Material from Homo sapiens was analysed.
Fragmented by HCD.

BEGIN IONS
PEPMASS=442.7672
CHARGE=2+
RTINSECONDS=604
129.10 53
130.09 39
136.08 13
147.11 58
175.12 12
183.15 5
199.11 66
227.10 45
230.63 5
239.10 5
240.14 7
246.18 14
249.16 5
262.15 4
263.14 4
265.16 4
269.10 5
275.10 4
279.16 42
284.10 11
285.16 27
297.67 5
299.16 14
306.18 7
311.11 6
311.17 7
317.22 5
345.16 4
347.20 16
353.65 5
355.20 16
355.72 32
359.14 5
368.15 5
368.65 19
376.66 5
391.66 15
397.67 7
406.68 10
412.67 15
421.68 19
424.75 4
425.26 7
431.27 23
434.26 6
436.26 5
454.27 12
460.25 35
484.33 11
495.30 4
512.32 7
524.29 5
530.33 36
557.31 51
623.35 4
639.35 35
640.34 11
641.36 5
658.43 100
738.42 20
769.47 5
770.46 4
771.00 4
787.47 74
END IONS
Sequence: PEKVNAVK
Conf.: 99%
Mods: none; Elemental formula: C39H69N11O12; Share of listed intensity explained: 58%; Organism: Homo sapiens; Order not shown by the fragments: none
Matched peaks:
129.10  y1-H2O
130.09  y1-NH3
147.11  y1
199.11  a2
227.10  b2
246.18  y2
285.16  internal VNA
311.17  b6-H2O 2+
317.22  y3
355.20  b3
431.27  y4
434.26  precursor-NH3 2+
436.26  b4-H2O
454.27  b4
530.33  y5
639.35  b6
658.43  y6
738.42  b7
787.47  y7